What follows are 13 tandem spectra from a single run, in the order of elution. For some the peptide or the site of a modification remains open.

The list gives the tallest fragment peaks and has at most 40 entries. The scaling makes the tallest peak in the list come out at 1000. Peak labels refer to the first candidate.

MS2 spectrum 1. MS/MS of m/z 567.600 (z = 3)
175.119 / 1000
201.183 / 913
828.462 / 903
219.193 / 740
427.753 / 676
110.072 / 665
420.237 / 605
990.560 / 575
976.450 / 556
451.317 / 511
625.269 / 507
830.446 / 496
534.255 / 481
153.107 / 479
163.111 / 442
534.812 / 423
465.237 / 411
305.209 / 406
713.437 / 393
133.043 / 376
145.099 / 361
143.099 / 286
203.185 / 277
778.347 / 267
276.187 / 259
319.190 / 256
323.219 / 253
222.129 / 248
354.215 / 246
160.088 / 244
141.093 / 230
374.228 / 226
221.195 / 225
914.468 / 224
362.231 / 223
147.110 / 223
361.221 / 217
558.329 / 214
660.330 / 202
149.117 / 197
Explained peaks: 133.043 = imm. C(cam) | 175.119 = y1 | 305.209 = whole tag | 465.237 = b1 | 625.269 = b2 | 778.347 = y7 | 976.450 = y9
Proposed peptide: [+304.2054]-C[+57.0215]C[+57.0215]VPTGTVEC[+57.0215]GR with an M+1 precursor
Match confidence: 70%
Also possible: -
Neutral mass: 1699.778 Da (M+1 peak)

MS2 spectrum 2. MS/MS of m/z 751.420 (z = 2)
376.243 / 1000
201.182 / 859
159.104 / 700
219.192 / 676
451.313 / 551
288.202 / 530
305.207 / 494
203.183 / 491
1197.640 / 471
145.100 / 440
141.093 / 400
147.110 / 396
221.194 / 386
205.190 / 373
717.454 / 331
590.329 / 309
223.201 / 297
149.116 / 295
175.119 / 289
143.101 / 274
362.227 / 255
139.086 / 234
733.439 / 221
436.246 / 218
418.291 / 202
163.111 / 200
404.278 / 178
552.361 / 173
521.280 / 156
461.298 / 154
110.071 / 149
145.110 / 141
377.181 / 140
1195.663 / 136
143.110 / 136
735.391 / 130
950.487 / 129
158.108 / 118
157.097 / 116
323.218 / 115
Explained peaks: 362.227 = b1 | 451.313 = y1 | 461.298 = b2 | 521.280 = y6 2+ | 552.361 = y2 | 950.487 = b6
Proposed peptide: [+304.2054]-GVTC[+57.0215]LDTK[+304.2054]
Match confidence: 45%
Also possible: -
Neutral mass: 1500.825 Da

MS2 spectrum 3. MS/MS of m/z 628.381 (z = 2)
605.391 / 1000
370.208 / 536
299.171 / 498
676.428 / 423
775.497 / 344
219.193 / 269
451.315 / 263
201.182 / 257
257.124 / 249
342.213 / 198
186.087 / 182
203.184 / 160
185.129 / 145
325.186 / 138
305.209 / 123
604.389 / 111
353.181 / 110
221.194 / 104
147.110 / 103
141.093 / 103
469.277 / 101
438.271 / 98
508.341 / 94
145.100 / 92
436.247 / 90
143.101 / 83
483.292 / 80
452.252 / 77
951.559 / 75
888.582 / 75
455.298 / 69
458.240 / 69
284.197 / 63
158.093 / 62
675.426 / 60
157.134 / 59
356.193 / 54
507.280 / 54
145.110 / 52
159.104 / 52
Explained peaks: none
Proposed peptide: no reliable match
Neutral mass: 1254.747 Da

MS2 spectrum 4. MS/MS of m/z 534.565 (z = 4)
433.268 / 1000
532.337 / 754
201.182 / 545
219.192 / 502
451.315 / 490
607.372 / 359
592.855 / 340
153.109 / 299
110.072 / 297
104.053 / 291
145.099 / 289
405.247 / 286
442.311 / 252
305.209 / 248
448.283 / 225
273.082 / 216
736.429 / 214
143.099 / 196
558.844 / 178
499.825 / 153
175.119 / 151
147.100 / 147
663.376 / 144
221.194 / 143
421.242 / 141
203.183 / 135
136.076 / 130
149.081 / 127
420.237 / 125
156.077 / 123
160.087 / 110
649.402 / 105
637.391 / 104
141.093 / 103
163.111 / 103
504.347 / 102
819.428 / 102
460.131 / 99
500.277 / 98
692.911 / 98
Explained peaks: 104.053 = imm. M | 305.209 = whole tag | 433.268 = b1 | 442.311 = y2 2+ | 451.315 = y1 | 499.825 = y3 2+ | 504.347 = a2 | 532.337 = b2 | 592.855 = y5 2+ | 649.402 = y6 2+ | 663.376 = b3 | 692.911 = y7 2+ | 736.429 = y8 2+ | 819.428 = b5-H2O
Proposed peptide: [+304.2054]-QVMSSLDADK[+304.2054]K[+304.2054] with an M+1 precursor
Match confidence: 99%
Also possible: -
Formula: C71[13C]21H160N23[15N]3O28S; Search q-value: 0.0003; From protein: Translocon-associated protein subunit gamma (C7M84_019060, A0A3R7LSA2); Neutral mass: 2134.231 Da (M+1 peak)

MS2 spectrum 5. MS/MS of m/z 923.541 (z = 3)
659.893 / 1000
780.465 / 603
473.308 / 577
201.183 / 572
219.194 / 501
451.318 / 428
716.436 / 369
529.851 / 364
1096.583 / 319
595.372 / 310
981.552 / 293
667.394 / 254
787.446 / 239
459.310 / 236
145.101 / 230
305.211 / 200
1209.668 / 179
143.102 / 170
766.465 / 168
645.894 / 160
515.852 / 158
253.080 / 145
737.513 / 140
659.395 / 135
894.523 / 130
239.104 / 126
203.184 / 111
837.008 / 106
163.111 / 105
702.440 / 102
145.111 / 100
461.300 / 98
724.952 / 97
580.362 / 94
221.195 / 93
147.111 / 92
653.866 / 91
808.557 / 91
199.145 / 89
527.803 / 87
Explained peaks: 305.211 = whole tag | 451.318 = y1 | 473.308 = b3 2+ | 529.851 = b4 2+ | 580.362 = y2 | 595.372 = b5 2+ | 659.893 = b6 2+ | 667.394 = y3 | 716.436 = b7 2+ | 737.513 = b1 | 766.465 = y4 | 780.465 = b8 2+ | 808.557 = b2 | 837.008 = b9 2+ | 894.523 = b10 2+ | 981.552 = y7 | 1096.583 = y8 | 1209.668 = y9
Proposed peptide: [+304.2054]-K[+304.2054]AHIMEIQLN[+0.9840]GGTVSEK[+304.2054]
Match confidence: 90%
Also possible: -
Formula: C100[13C]21H206N31[15N]3O36S; From protein: Ribosomal protein L3 (C7M84_022333, A0A3R7PW55); Neutral mass: 2767.601 Da

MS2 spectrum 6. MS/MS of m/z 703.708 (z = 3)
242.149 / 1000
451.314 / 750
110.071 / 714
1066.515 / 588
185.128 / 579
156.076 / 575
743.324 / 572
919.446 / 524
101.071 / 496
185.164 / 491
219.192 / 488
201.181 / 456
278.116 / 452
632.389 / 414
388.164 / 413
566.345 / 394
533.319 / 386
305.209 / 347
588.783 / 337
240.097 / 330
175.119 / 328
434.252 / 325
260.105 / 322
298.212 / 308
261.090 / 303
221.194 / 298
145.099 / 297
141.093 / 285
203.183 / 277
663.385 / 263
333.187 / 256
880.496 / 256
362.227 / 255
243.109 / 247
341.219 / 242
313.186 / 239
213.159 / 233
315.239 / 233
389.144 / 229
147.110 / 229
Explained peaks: 305.209 = whole tag | 434.252 = b1 | 451.314 = y1 | 533.319 = b2 | 566.345 = y2 | 632.389 = b3 | 880.496 = y6
Proposed peptide: [+304.2054]-EVVTM[+15.9949]NFSGSGLDK[+304.2054] with an M+1 precursor
Match confidence: 65%
Also possible: [+304.2054]-EVVTM[+15.9949]N[+0.9840]FSGSGLDK[+304.2054] [15%]
Neutral mass: 2108.102 Da (M+1 peak)

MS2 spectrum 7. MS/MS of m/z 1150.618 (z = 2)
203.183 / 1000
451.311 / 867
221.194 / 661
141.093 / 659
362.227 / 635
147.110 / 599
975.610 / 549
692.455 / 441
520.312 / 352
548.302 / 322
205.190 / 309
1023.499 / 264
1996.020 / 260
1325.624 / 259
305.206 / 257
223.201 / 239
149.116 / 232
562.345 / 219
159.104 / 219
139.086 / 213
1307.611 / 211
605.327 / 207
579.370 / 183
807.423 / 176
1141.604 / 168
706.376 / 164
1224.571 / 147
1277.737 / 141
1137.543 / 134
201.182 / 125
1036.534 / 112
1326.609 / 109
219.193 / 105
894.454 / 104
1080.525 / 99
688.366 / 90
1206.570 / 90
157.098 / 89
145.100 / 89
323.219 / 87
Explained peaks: 362.227 = b1 | 451.311 = y1 | 520.312 = a2 | 548.302 = b2 | 562.345 = y2-NH3 | 579.370 = y2 | 605.327 = b3 | 688.366 = b4-H2O | 692.455 = y3 | 706.376 = b4 | 807.423 = b5 | 894.454 = b6 | 975.610 = y6 | 1023.499 = b7 | 1080.525 = b8 | 1137.543 = b9 | 1141.604 = parent-H2O 2+ | 1206.570 = b10-H2O | 1224.571 = b10 | 1277.737 = y10 | 1307.611 = b11-H2O | 1325.624 = b11
Proposed peptide: [+304.2054]-GWGTTSEGGSTPSVLQK[+304.2054]
Match confidence: 99%
Also possible: -
Formula: C86[13C]14H162N26[15N]2O33; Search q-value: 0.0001; Neutral mass: 2299.221 Da; Cleavage: one end was not made by the enzyme

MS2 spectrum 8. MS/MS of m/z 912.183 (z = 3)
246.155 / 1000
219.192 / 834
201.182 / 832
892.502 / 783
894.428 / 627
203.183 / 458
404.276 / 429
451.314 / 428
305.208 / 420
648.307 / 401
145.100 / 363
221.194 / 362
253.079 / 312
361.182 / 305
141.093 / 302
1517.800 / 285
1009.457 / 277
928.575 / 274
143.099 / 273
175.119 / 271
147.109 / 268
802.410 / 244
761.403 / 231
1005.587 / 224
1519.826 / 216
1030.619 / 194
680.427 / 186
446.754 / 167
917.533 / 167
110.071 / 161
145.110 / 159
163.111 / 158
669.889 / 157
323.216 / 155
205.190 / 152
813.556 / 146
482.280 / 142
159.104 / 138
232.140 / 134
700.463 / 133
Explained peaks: 446.754 = y5 2+ | 451.314 = y1 | 680.427 = y3 | 892.502 = y5 | 917.533 = b5 | 1005.587 = y6 | 1030.619 = b6
Proposed peptide: K[+304.2054]QDQLLQETQNVIPDTQK[+304.2054]
Match confidence: 75%
Also possible: [+304.2054]-KQDQLLQETQNVIPDTQK[+304.2054] [10%]
From protein: Tubulin-specific chaperone A (C7M84_002316, A0A3R7PPY4); Neutral mass: 2733.527 Da

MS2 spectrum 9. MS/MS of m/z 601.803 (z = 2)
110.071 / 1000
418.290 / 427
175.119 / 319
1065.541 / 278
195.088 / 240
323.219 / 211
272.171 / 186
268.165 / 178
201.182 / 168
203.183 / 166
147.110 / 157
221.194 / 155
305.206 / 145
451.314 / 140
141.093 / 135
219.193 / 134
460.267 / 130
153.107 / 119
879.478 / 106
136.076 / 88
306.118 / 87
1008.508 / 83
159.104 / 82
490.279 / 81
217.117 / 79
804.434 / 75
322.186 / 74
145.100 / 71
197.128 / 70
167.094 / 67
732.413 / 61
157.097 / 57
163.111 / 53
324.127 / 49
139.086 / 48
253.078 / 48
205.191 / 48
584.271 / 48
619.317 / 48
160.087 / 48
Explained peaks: 110.071 = imm. H | 167.094 = a2 | 175.119 = y1 | 195.088 = b2 | 306.118 = b3-H2O | 324.127 = b3 | 490.279 = y4 | 584.271 = b5 | 619.317 = y5 | 732.413 = y6 | 879.478 = y7 | 1008.508 = y8 | 1065.541 = y9
Proposed peptide: HGEFLEIAMR
Match confidence: 99%
Also possible: -
Formula: C53H83N15O15S; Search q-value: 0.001; From protein: Cytochrome P450 (C7M84_004798, A0A3R7MAK3); Neutral mass: 1201.591 Da

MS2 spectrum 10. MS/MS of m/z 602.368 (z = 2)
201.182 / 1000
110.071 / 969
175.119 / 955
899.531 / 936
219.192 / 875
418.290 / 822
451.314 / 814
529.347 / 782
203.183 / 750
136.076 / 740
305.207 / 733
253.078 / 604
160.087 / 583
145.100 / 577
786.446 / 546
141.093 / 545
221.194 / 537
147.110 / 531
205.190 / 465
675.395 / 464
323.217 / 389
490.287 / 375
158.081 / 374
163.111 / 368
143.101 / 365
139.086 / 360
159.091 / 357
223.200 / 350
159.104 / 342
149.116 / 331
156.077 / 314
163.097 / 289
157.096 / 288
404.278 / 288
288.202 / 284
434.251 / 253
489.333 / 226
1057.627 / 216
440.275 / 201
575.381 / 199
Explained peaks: 175.119 = y1 | 288.202 = y2 | 489.333 = b2 | 529.347 = y4 | 675.395 = b4 | 786.446 = y7
Proposed peptide: [+304.2054]-LAADIQIR
Match confidence: 99%
Also possible: -
Formula: C46[13C]7H94N15[15N]O15; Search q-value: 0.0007; From protein: Xanthine dehydrogenase (C7M84_013571, A0A3R7NW33); Neutral mass: 1202.721 Da; Cleavage: one end was not made by the enzyme

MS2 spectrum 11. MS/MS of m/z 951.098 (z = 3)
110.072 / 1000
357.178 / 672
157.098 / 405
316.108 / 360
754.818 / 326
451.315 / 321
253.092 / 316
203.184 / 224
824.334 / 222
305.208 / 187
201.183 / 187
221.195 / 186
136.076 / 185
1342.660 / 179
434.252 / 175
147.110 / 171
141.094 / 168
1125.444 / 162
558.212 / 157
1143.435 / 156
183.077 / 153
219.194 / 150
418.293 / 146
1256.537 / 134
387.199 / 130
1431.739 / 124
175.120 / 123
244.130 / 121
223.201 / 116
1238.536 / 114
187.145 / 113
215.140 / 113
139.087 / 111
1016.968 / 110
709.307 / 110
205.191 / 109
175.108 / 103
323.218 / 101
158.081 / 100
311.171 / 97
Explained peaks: 110.072 = imm. H | 316.108 = y2 | 434.252 = b1 | 558.212 = y4 | 709.307 = b3 | 754.818 = b10 2+ | 824.334 = b4 | 1016.968 = b15 2+ | 1125.444 = b7-H2O | 1238.536 = b8-H2O | 1256.537 = b8 | 1342.660 = y11
Proposed peptide: [+304.2054]-EC[+57.0215]DDMTSIHDPSLINFINQHC[+57.0215] with an M+1 precursor
Match confidence: 90%
Also possible: -
Formula: C112[13C]7H184N33[15N]O41S3; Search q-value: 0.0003; From protein: Oplophorus-luciferin 2-monooxygenase non-catalytic subunit (C7M84_006062, A0A423TG08); Neutral mass: 2850.272 Da (M+1 peak)

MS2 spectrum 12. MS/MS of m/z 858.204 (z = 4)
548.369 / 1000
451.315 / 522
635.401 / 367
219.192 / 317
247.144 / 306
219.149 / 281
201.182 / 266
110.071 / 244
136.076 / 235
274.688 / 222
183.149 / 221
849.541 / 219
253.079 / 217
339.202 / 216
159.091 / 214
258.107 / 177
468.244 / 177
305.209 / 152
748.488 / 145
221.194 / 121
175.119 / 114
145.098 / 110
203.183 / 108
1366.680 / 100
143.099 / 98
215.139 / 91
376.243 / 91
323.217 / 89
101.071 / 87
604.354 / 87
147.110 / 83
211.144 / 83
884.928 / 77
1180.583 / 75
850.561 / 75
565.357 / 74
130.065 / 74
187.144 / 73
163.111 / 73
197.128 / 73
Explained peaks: 101.071 = imm. Q | 110.071 = imm. H | 183.149 = internal PI-CO | 187.144 = internal TI-CO | 197.128 = internal TI-H2O | 211.144 = internal PI | 215.139 = internal TI | 219.149 = a2 | 247.144 = b2 | 258.107 = internal QE | 274.688 = y2 2+ | 339.202 = internal PIQ | 451.315 = y1 | 468.244 = internal PIQE | 548.369 = y2 | 635.401 = y3 | 748.488 = y4 | 849.541 = y5
Proposed peptide: VFINQPHTIDFDTAESANPIQEITLSPK[+304.2054]
Match confidence: 60%
Also possible: -
Neutral mass: 3428.787 Da

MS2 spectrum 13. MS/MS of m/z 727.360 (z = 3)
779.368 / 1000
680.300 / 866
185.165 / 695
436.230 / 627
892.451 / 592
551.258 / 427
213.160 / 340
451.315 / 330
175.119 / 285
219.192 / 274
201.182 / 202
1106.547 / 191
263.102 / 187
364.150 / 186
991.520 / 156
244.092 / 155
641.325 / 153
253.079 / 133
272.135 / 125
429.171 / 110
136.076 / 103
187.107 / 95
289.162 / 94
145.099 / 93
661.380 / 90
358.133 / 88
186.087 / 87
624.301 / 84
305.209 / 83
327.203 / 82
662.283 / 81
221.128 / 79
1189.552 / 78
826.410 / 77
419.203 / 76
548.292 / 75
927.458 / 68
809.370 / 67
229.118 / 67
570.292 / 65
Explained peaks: 175.119 = y1 | 185.165 = a2 | 186.087 = internal NA | 213.160 = b2 | 229.118 = internal VE | 244.092 = internal NE | 263.102 = internal FD | 272.135 = y2-NH3 | 289.162 = y2 | 327.203 = b3 | 358.133 = internal NEN | 364.150 = internal TFD | 419.203 = y3-NH3 | 429.171 = internal NENA | 436.230 = y3 | 551.258 = y4 | 570.292 = b5 | 624.301 = b6-NH3 | 641.325 = b6 | 662.283 = y5-H2O | 680.300 = y5 | 779.368 = y6 | 826.410 = b8 | 892.451 = y7 | 927.458 = b9 | 991.520 = y8 | 1106.547 = y9 | 1189.552 = b11
Proposed peptide: VINENAGQTFDVLVEDFNR
Match confidence: 99%
Also possible: -
Formula: C95H146N26O33; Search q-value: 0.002; From protein: VCBS repeat-containing protein (C7M84_000902, A0A423TV81); Neutral mass: 2179.058 Da

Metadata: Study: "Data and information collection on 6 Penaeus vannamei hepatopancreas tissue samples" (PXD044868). The sample was obtained from Penaeus vannamei. Recorded for this sample: material: hepatopancreas; treatment: white spot syndrome virus infection; time: 12 h post infection. The peptides come from proteins digested with trypsin. Acquired on Q Exactive HF.